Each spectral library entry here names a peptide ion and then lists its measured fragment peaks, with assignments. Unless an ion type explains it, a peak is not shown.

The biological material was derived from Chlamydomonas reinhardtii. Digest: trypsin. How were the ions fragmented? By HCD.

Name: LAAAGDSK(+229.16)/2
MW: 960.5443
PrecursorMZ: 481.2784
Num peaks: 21
115.087 41 AA-28 internal
143.081 32 AA internal
157.133 47 a2
173.055 4 GD internal
185.128 100 b2
200.102 4 AAG internal
214.118 4 AAA internal
230.170 38 intact tag
244.092 6 AGD internal
256.165 39 b3
309.175 4 y4-18(2+)
376.275 34 y1
463.307 100 y2
560.319 2 y3-18
578.333 28 y3
617.345 7 y4-18
635.354 86 y4
688.381 2 y5-18
706.392 42 y5
777.428 25 y6
848.464 5 y7
Chance of being right: 99%